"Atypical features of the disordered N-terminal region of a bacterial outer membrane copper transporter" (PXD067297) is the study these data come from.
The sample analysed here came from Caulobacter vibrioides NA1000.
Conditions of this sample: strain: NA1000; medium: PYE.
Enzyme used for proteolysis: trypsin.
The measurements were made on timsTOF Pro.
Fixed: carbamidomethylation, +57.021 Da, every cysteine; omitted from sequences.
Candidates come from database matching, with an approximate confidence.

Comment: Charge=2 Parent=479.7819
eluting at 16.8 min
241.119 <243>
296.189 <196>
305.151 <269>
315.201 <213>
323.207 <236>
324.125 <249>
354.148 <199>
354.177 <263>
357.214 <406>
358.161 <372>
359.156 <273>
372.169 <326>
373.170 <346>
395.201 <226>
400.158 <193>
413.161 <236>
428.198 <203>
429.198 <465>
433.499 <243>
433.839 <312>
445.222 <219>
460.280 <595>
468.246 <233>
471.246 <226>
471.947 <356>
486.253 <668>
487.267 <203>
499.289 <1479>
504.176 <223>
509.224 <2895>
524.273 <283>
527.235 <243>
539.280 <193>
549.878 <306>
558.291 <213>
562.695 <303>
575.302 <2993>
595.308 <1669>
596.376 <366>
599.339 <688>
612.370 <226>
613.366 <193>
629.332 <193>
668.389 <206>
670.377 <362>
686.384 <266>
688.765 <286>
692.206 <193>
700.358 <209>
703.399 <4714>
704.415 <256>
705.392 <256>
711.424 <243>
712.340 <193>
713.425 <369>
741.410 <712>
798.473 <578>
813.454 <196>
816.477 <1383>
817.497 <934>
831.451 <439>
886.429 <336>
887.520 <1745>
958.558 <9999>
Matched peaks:
  460.280 y4
  575.302 y5 +D
  703.399 y6 +K
  816.477 y7 +L
  887.520 y8 +A
  499.289 b5
  612.370 b6 +L
  741.410 b7 +E
  798.473 y7-H2O
  958.558 parent
  357.214 internal-LKD
  358.161 internal-DLE
  429.198 internal-DLEA
  486.253 internal-KDLE
Top candidate: AALKDLEAK, probability 99%
Modified residues: none
Chemical formula: C42H75N11O14
Matched intensity: 59%
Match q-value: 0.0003
Protein match: UvrABC system protein B (uvrB, A0A0H3CCA9)
Species: Caulobacter vibrioides
Residues the ladder does not order: A8-K9